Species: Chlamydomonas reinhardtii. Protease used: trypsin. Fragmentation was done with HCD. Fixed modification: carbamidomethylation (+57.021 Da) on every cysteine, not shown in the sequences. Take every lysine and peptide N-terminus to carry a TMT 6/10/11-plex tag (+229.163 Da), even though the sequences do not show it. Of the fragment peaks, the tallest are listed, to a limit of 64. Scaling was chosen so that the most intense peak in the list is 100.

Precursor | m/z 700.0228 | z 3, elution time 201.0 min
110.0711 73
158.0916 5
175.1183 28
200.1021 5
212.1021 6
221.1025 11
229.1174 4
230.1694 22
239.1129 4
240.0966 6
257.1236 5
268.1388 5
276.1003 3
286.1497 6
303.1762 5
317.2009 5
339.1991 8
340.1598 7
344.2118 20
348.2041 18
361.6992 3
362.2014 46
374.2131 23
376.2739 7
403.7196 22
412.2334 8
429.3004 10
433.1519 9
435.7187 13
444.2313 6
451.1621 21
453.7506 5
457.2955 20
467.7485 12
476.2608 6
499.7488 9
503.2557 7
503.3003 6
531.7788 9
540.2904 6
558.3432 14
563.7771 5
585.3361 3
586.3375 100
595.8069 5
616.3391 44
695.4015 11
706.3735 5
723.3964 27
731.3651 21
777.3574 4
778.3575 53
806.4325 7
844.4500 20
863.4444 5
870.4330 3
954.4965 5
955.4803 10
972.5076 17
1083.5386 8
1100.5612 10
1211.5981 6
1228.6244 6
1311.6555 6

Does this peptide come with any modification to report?
Yes, the peptide carries oxidation on M5.

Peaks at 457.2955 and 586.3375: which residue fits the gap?
The separation is 129.0420, consistent with glutamate (E) at residue mass 129.0426.

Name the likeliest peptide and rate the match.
{"NLEHM[Oxidation]QQQLDLEAQR": "confident, 99%"}

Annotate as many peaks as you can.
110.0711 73 Imm-H
158.0916 5 y(1)-NH3
175.1183 28 y(1)
200.1021 5 internal AQ
212.1021 6 ?
221.1025 11 ?
229.1174 4 internal LD
230.1694 22 tag ion
239.1129 4 ?
240.0966 6 ?
257.1236 5 internal QQ
268.1388 5 ?
276.1003 3 internal M[Oxidation]Q
286.1497 6 y(2)-NH3
303.1762 5 y(2)
317.2009 5 ?
339.1991 8 ?
340.1598 7 ?
344.2118 20 b(1)
348.2041 18 ?
361.6992 3 ?
362.2014 46 b(4)^2+
374.2131 23 y(3)
376.2739 7 ?
403.7196 22 ?
412.2334 8 ?
429.3004 10 a(2)
433.1519 9 ?
435.7187 13 b(5)^2+
444.2313 6 ?
451.1621 21 ?
453.7506 5 ?
457.2955 20 b(2)
467.7485 12 ?
476.2608 6 ?
499.7488 9 b(6)^2+
503.2557 7 y(4)
503.3003 6 ?
531.7788 9 ?
540.2904 6 ?
558.3432 14 a(3)
563.7771 5 b(7)^2+
585.3361 3 ?
586.3375 100 b(3)
595.8069 5 ?
616.3391 44 y(5)
695.4015 11 a(4)
706.3735 5 b(4)-NH3
723.3964 27 b(4)
731.3651 21 y(6)
777.3574 4 ?
778.3575 53 ?
806.4325 7 b(5)-CH4SO
844.4500 20 y(7)
863.4444 5 ?
870.4330 3 b(5)
954.4965 5 y(8)-H2O
955.4803 10 y(8)-NH3
972.5076 17 y(8)
1083.5386 8 y(9)-NH3
1100.5612 10 y(9)
1211.5981 6 y(10)-NH3
1228.6244 6 y(10)
1311.6555 6 y(11)-CH4SO

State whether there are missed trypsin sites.
No, none.

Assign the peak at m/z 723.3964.
The annotation at m/z 723.3964 is b(4), which stands for the first 4 residues (NLEH), charge 1+.